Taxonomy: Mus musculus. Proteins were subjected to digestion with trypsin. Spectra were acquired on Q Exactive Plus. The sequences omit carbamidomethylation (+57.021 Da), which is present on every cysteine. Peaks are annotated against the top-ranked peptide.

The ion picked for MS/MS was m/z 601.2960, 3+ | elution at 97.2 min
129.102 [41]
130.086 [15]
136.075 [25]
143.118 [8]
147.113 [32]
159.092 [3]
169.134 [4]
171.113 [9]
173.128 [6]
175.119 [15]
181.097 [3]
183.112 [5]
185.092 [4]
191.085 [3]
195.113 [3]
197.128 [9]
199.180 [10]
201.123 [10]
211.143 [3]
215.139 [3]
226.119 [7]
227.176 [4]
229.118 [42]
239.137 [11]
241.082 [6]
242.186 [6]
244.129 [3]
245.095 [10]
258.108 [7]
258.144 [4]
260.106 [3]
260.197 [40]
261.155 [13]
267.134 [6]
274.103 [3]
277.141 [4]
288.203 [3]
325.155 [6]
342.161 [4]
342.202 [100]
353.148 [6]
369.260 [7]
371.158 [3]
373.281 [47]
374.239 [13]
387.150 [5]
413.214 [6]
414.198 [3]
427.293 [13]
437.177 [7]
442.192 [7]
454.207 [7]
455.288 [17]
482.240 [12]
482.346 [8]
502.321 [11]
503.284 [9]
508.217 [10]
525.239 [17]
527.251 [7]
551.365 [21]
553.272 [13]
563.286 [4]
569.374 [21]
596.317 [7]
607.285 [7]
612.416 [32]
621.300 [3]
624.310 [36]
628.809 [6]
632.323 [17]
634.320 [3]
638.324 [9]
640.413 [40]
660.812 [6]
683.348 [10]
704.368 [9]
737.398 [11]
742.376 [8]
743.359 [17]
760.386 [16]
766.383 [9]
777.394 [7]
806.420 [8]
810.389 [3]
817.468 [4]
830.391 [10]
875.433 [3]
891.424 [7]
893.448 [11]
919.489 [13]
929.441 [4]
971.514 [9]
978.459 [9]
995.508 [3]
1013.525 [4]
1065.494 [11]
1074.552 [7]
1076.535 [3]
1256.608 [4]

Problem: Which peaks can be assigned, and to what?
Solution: 129.102 is y1-H2O | 130.086 is y1-NH3 | 147.113 is y1 | 169.134 is a2 | 197.128 is b2 | 244.129 is y2-NH3 | 261.155 is y2 | 374.239 is y3 | 387.150 is int. QEE | 454.207 is int. PGNNA | 482.240 is b5 | 503.284 is y4 | 525.239 is int. PGNNAA | 553.272 is b6 | 596.317 is a7 | 607.285 is b7-NH3 | 624.310 is b7 | 632.323 is y5 | 737.398 is b8 | 742.376 is y6-H2O | 743.359 is y6-NH3 | 760.386 is y6 | 806.420 is b9-H2O | 891.424 is y7 | 893.448 is b10-H2O | 978.459 is y8 | 1065.494 is y9

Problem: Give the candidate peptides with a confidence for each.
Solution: {"VPGNNAAISSMQEELNK": "99%"}